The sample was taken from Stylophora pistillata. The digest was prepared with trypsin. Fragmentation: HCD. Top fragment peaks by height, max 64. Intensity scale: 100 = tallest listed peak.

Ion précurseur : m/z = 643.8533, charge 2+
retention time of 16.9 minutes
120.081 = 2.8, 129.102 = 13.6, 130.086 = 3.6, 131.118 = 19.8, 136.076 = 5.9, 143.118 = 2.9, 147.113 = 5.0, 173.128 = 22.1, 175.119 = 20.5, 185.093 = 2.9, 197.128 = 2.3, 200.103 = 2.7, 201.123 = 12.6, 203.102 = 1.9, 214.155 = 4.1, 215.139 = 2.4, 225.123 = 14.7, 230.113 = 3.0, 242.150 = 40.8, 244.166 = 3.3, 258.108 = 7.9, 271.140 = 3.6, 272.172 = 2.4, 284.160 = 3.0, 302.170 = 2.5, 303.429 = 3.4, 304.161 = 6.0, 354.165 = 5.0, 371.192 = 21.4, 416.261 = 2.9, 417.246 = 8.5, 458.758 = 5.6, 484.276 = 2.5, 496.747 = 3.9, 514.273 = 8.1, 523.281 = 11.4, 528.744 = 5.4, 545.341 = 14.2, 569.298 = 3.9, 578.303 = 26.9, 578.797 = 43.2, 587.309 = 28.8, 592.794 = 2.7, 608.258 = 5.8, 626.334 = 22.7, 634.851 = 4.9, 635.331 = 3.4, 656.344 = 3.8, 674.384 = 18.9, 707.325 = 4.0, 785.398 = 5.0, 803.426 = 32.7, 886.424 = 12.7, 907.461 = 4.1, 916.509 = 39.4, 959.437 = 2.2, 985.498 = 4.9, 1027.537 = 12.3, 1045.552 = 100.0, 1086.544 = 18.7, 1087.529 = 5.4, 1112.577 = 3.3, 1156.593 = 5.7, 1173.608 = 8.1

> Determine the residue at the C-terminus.
That is arginine (R).

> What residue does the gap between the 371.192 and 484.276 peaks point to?
Difference 113.084, in line with leucine or isoleucine (L/I) (residue mass 113.084).

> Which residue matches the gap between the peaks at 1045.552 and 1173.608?
Observed difference: 128.056. Matching residue: glutamine (Q). Residue mass: 128.059.

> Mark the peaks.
{"175.119": "y(1)", "214.155": "a(2)", "225.123": "b(2)-NH3", "230.113": "internal QE-CO", "242.150": "b(2)", "258.108": "internal QE", "304.161": "y(2)", "354.165": "b(3)-NH3", "371.192": "b(3)", "417.246": "y(3)", "458.758": "y(7)++", "484.276": "b(4)", "514.273": "y(8)-H2O++", "523.281": "y(8)++", "545.341": "y(4)", "578.303": "y(9)-H2O++", "578.797": "y(9)-NH3++", "587.309": "y(9)++", "634.851": "precursor-H2O++", "635.331": "precursor-NH3++", "674.384": "y(5)", "803.426": "y(6)", "916.509": "y(7)", "1027.537": "y(8)-H2O", "1045.552": "y(8)", "1112.577": "b(9)", "1156.593": "y(9)-NH3", "1173.608": "y(9)"}

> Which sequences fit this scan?
IQELEEKIER
How sure: 99%

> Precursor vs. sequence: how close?
The calculated m/z is 643.8512, so the error is +3.3 ppm.

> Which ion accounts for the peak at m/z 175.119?
m/z 175.119 = y(1); the last residue (R), charge 1+.

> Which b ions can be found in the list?
b2, b3, b4 and b9.